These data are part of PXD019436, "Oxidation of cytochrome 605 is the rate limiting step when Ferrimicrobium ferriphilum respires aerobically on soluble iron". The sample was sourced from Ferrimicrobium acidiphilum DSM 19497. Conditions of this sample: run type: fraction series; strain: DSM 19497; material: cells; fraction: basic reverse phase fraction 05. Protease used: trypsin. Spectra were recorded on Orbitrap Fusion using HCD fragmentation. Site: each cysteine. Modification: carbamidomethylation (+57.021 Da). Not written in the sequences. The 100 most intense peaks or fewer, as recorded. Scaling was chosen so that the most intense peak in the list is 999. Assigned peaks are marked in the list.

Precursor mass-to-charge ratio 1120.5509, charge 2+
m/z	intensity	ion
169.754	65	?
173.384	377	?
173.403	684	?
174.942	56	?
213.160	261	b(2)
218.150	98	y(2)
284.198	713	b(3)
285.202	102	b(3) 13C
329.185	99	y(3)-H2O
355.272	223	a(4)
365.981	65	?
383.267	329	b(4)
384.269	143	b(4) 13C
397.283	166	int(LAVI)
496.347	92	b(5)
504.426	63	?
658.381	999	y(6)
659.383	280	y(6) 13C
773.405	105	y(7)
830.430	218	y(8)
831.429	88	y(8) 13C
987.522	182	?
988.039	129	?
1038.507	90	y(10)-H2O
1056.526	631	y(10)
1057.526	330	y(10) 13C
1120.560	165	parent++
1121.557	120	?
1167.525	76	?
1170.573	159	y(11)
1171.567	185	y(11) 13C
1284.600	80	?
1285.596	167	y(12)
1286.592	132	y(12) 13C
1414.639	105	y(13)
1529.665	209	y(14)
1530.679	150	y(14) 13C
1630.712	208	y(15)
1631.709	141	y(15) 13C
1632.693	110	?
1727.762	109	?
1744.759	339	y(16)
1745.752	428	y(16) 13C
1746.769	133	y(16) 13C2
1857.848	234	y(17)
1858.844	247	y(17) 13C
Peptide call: VLAVINTDEDNPQ[Deamidated]GDPTLEAK
Probability correct: 0.98
Other contenders: none in contention
Modifications: deamidation on Q13; Formula: C95H154N24O38; Mass error: +0.7 ppm; Share of listed intensity explained: 79%; Backbone bonds with an ion: 14 of 20; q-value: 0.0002; Protein: Ribosome-binding ATPase YchF (ychF, A0A0D8FXZ4); Species: Ferrimicrobium acidiphilum; Neutral mass: 2239.087 Da; Residues the ladder does not order: V1-L2, P12-Q13, P16-E19, A20-K21